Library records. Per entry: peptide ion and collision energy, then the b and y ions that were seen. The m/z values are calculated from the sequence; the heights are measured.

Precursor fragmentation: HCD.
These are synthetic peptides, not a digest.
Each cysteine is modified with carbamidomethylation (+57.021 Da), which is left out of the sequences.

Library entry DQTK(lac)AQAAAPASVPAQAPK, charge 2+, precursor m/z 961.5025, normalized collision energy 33
147.1128 188 "y1"
244.0928 146 "b2"
244.1656 212 "y2"
611.3511 999 "y6"
616.2937 131 "b5"
815.3893 677 "b7"
965.5414 740 "y10"
1036.5786 302 "y11"
1107.6157 231 "y12"
1178.6528 160 "y13"
1377.7485 150 "y15"

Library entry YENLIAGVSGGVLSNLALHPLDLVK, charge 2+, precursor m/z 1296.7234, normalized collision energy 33
147.1128 120 "y1"
246.1812 95 "y2"
293.1132 467 "b2"
407.1561 999 "b3"
520.2402 434 "b4"
684.4291 570 "y6"
821.4880 302 "y7"
934.5720 163 "y8"
1005.6091 166 "y9"
1319.7682 121 "y12"
1432.8522 150 "y13"

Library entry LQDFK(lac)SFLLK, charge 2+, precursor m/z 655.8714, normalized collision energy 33
147.1128 336 "y1"
242.1499 426 "b2"
260.1969 250 "y2"
357.1768 222 "b3"
373.2809 159 "y3"
520.3494 140 "y4"
607.3813 385 "y5"
807.4974 227 "y6"
954.5659 248 "y7"
1069.5928 999 "y8"
1197.6514 98 "y9"

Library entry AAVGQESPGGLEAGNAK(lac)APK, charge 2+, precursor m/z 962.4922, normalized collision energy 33
143.0815 67 "b2"
147.1128 62 "y1"
242.1499 94 "b3"
244.1656 351 "y2"
299.1714 48 "b4"
315.2027 181 "y3"
427.2299 81 "b5"
515.3188 115 "y4"
556.2725 92 "b6"
586.3559 78 "y5"
641.3435 175 "y13++"
643.3046 73 "b7"
700.3988 60 "y6"
757.4203 186 "y7"
797.3788 24 "b9"
828.4574 237 "y8"
841.9208 17 "y17++"
854.4003 40 "b10"
957.5000 176 "y9"
967.4843 89 "b11"
1070.5841 71 "y10"
1127.6055 92 "y11"
1167.5641 55 "b13"
1184.6270 141 "y12"
1281.6797 999 "y13"
1368.7118 313 "y14"
1497.7544 112 "y15"
1682.8344 27 "y17"